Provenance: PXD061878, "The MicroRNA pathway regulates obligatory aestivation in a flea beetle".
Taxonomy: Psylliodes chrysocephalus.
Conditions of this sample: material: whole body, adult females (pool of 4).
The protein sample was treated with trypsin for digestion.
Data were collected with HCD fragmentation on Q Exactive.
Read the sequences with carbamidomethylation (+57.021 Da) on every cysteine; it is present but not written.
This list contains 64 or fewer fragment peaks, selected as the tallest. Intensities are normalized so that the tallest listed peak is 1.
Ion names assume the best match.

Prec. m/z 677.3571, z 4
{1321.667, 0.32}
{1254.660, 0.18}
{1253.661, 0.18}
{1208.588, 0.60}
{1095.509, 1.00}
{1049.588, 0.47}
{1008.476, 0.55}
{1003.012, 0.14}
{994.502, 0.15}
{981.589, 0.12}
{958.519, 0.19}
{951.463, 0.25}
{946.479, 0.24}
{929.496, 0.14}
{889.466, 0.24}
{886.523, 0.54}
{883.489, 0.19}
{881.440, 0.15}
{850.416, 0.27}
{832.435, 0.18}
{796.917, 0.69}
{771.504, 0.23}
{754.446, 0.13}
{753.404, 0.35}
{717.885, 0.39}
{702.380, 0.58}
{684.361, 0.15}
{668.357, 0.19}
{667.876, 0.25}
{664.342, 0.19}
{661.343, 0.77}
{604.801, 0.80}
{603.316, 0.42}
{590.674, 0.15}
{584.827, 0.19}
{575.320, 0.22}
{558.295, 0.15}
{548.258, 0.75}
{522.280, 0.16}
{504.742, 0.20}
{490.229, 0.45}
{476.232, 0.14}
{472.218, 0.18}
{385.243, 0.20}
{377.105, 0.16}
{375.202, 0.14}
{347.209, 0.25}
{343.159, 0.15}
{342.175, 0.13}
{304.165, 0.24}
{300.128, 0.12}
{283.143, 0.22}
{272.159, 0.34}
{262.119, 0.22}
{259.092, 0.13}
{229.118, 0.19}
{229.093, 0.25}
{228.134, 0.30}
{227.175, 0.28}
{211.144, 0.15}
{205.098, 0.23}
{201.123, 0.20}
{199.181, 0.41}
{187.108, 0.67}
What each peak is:
mz,ion
199.18,int II-CO
201.12,int LS
205.10,b2
227.18,int II
228.13,int IN
229.09,int NN
229.12,int ID
262.12,b3
272.16,int SAI
300.13,int NNA
342.18,int INN
343.16,int GGID
347.21,a4
375.20,b4
385.24,int SAII
472.22,b5-H2O
476.23,y8 2+
490.23,b5
504.74,y9 2+
548.26,y10 2+
575.32,a6
603.32,b6
604.80,y11 2+
661.34,y12 2+
664.34,y5
684.36,b7-H2O
702.38,b7
717.89,y13 2+
753.40,y14 2+
796.92,y15 2+
832.44,y16 2+
850.42,y7
889.47,y17 2+
929.50,b9
946.48,y18 2+
951.46,y8
994.50,y19-NH3 2+
1003.01,y19 2+
1008.48,y9
1095.51,y10
1208.59,y11
1254.66,b13-H2O
1321.67,y12
Ranked matches:
  FGGIDIVINNASAIILSGTGETEMKR	0.99
Modifications: none
Molecular formula: C117H196N32O39S
Calculated mass: 2705.4058 Da
Bonds covered: 19 of 25
Species: Psylliodes chrysocephalus
Precursor neutral mass: 2705.399 Da